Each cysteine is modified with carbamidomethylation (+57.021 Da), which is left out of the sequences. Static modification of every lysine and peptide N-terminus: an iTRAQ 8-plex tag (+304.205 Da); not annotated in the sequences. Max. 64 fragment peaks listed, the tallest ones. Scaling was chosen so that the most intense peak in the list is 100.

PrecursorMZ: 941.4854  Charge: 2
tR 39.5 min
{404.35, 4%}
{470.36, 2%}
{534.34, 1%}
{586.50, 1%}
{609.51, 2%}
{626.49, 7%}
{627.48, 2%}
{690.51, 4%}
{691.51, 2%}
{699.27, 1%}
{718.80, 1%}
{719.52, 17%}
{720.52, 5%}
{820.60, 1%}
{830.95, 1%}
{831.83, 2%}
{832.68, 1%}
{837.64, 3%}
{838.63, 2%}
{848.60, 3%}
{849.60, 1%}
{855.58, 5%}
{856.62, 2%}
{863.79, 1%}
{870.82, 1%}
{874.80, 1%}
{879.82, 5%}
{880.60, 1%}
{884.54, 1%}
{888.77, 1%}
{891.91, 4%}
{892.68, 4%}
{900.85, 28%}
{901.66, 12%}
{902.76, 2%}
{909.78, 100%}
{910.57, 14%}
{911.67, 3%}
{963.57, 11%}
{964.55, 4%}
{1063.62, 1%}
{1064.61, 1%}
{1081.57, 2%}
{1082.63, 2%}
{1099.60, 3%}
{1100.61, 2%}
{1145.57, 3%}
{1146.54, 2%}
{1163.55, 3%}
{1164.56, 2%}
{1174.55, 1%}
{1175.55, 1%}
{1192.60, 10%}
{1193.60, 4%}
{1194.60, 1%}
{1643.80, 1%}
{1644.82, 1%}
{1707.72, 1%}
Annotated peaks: 534.34 -> y4; 690.51 -> y5 +R; 1163.55 -> y9; 404.35 -> b1 +V; 719.52 -> b4 +SLD; 848.60 -> b5 +E; 963.57 -> b6 +D; 1192.60 -> b8 +ND; 1145.57 -> y9-H2O; 720.52 -> b4 M+1; 849.60 -> b5 M+1; 964.55 -> b6 M+1; 1164.56 -> y9 M+1; 1193.60 -> b8 M+1
Peptide call: VSLDEDNDRLM[Oxidation]VR - very high, 99%
Formula: C70[13C]7H132N23[15N]O28S; Calculated mass: 1880.9569 Da; Precursor mass error: -0.3 ppm; Share of listed intensity explained: 24%; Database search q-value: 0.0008; Measured neutral mass: 1880.956 Da

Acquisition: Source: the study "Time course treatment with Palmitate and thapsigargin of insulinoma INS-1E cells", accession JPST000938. Source species: Rattus rattus. Conditions of this sample: material: INS-1E insulinoma cells; strain: INS-1E. Proteins were cut into peptides with trypsin. Instrument: LTQ Orbitrap Velos, CID. Fragment tolerance: 0.5 m/z.